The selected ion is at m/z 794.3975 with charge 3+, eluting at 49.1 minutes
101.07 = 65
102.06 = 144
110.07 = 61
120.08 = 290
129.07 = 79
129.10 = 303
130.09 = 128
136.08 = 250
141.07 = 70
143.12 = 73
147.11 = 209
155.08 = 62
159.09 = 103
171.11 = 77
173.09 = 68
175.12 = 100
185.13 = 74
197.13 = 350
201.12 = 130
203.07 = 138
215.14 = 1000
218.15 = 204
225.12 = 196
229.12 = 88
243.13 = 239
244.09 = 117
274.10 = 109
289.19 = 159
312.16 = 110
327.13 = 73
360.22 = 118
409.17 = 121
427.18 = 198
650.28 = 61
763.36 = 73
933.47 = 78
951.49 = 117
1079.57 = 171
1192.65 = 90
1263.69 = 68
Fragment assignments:
102.06: a(1)
129.10: y(1)-18
130.09: y(1)-17
136.08: immonium Y
147.11: y(1)
155.08: int. AT-18
173.09: int. AT
185.13: int. AI
201.12: y(2)-17
203.07: int. SD
215.14: a(2)
218.15: y(2)
225.12: b(2)-18
243.13: b(2)
274.10: int. SDA
289.19: y(3)
312.16: b(3)-18
360.22: y(4)
427.18: b(4)-18
933.47: y(18)(2+)
951.49: y(9)
1079.57: y(10)
1192.65: y(11)
1263.69: y(12)
Best match: ELSDATATEEAAIKDYEALAAAK, 0.90
Elemental formula: C102H165N25O40 | Explained intensity: 71% | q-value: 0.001 | Protein: Phage tail tape measure protein (PCOR1329_LOCUS15787, A0ABN9R484) | Observed mass: 2380.171 Da | Residues the ladder does not order: E1-L2, S3-A5, T6-A11, D15-L19

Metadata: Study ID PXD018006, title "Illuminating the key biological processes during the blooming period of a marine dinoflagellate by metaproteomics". The sample under study is from Prorocentrum donghaiense. Sample conditions: material: cells (field phytoplankton); setting: coastal sea, dinoflagellate bloom area; extract: tryptic peptides, high-pH reversed-phase fraction. Proteins were digested with trypsin. Instrument = Q Exactive HF; fragmentation = HCD.